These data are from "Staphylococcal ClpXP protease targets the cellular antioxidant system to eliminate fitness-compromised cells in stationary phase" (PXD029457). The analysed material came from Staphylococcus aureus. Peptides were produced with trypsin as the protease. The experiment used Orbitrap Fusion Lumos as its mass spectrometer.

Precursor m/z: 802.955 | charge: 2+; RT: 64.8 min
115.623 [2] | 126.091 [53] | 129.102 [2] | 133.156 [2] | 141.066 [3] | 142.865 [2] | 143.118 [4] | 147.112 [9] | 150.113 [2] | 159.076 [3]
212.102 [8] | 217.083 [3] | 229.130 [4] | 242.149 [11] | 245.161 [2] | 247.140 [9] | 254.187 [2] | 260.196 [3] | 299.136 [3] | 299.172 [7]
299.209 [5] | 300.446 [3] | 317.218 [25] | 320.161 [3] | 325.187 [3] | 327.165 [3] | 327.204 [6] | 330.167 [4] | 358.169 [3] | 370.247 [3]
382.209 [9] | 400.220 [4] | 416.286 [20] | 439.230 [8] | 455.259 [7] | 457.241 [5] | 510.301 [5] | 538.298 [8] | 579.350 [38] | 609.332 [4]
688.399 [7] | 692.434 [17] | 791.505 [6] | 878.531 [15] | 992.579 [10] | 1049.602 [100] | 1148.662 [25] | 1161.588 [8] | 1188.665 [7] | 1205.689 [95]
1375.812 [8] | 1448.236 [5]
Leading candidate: GTAK[Acetyl]GVGNSVIYVGLK
Confidence: 0.90
Mods: acetylation on K4
Formula: C72H121N19O22
Theoretical neutral mass: 1603.8934 Da
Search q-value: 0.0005
Taxon: Staphylococcus aureus
Neutral mass: 1603.895 Da
Fragment assignments:
mz,ion
126.09,imm. K(ac)-NH3
129.10,y1-H2O
141.07,b2-H2O
143.12,imm. K(ac)
147.11,y1
159.08,b2
212.10,b3-H2O
242.15,AK[Acetyl] internal
260.20,y2
299.17,AK[Acetyl]G internal
299.21,y3-H2O
317.22,y3
320.16,YVG internal
327.20,K[Acetyl]GV internal
358.17,VGNS internal
382.21,b4-H2O
400.22,b4
416.29,y4
439.23,b5-H2O
457.24,b5
538.30,b6-H2O
579.35,y5
688.40,y13(2+)
692.43,y6
791.51,y7
878.53,y8
992.58,y9
1049.60,y10
1148.66,y11
1188.67,y12-NH3
1205.69,y12
1375.81,y13